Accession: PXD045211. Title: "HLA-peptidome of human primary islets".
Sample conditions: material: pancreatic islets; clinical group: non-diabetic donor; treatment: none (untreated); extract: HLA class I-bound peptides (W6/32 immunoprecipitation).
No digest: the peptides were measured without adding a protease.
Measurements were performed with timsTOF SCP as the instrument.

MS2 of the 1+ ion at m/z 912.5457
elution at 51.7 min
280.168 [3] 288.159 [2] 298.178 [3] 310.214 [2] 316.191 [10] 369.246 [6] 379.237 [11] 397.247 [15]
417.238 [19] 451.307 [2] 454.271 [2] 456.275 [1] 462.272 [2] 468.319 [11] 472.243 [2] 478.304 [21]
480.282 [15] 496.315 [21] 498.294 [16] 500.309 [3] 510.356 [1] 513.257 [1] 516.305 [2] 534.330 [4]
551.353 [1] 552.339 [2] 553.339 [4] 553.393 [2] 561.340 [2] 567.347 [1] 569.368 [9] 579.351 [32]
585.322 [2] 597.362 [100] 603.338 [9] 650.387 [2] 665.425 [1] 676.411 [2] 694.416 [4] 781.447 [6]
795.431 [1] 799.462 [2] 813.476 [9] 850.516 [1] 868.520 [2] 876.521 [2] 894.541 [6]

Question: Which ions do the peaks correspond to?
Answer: int. SVT at 288.159 | y3-H2O+ at 298.178 | b3+ at 310.214 | y3+ at 316.191 | a4+ at 369.246 | b4-H2O+ at 379.237 | b4+ at 397.247 | y4+ at 417.238 | a5+ at 468.319 | b5-H2O+ at 478.304 | b5+ at 496.315 | y5-H2O+ at 498.294 | y5+ at 516.305 | a6+ at 569.368 | b6-H2O+ at 579.351 | y6-H2O+ at 585.322 | b6+ at 597.362 | y6+ at 603.338 | b7-H2O+ at 676.411 | b7+ at 694.416 | b8+ at 781.447 | y8+ at 813.476 | precursor-H2O+ at 894.541

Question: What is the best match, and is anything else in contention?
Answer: VPISVTPSL
P(correct): 99%

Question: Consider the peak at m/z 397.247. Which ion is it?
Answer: The ion observed at m/z 397.247 is b4+. It represents the first 4 residues (VPIS), charge 1+.

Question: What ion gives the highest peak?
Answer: The ion at m/z 597.362 is b6+, corresponding to the first 6 residues (VPISVT), charge 1+.